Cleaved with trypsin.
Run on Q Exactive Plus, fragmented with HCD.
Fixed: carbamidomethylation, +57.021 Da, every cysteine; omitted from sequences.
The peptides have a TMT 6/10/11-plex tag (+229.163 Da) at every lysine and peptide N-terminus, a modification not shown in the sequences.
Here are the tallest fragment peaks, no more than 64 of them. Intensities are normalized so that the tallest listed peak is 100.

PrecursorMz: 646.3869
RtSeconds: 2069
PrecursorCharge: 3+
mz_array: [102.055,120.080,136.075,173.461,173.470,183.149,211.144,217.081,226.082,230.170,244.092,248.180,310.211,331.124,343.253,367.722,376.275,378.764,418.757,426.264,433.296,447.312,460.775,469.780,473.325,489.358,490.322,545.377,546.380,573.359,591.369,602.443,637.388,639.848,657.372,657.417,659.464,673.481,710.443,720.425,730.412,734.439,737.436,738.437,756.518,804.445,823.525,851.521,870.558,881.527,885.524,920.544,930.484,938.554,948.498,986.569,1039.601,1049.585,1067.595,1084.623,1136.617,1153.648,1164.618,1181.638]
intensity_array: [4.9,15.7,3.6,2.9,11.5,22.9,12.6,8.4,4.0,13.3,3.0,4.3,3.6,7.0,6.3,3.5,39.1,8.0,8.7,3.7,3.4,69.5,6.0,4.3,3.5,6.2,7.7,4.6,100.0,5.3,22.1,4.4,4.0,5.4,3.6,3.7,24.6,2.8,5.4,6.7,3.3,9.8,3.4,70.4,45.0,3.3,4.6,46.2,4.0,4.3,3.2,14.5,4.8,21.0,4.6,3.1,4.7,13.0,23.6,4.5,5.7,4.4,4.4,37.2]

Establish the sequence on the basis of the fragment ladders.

Neutral precursor mass: 1936.139 Da, from m/z 646.3869 at charge 3+.

y series read C-terminus first; origin at water plus a proton (19.018):
y1 376.275: +357.257 = K(+229.16)
y2 447.312: +71.037 = A
y3 546.380: +99.068 = V
y4 659.464: +113.084 = L/I
y5 756.518: +97.054 = P
y6 870.558: +114.040 = N
From the last y ion up to MH+: 1066.59 = an unread stretch

b series, N-terminal end first, starting from the mass of a proton (1.007):
b1 343.253: +342.246 = L/I with the terminal +229.16
b2 490.322: +147.069 = F
b3 591.369: +101.047 = T
b4 738.437: +147.068 = F
b5 851.521: +113.084 = L/I
b6 938.554: +87.033 = S
b7 1067.595: +129.041 = E
b8 1181.638: +114.043 = N

The match is the peptide LFTFISENPIVAK. Its calculated mass is 1936.144 Da. The mass differences alone cannot distinguish L from I.

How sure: 99%
Assignments: y1+ (376.275), y2+ (447.312), y3+ (546.380), y4+ (659.464), y5+ (756.518), y5++ (378.764), y6+ (870.558), b1+ (343.253), b2+ (490.322), b3+ (591.369), b4+ (738.437), b5+ (851.521), b6+ (938.554), b7+ (1067.595), b8+ (1181.638), b3-H2O+ (573.359), b4-H2O+ (720.425), b6-H2O+ (920.544), b7-H2O+ (1049.585), b8-NH3+ (1164.618), a4+ (710.443), a5+ (823.525), a7+ (1039.601), a8+ (1153.648), PI-CO internal (183.149), PI internal (211.144), SE internal (217.081), EN-H2O internal (226.082), EN internal (244.092), PIV internal (310.211), SEN internal (331.124), immonium E (102.055), immonium F (120.080), cleaved tag (230.170)
Probably mixed in: LSNLVETFAPGFGK (3+), giving y2+ (433.296), y4+ (637.388), b4+ (657.417), y5+ (734.439), b6+ (885.524), b7+ (986.569)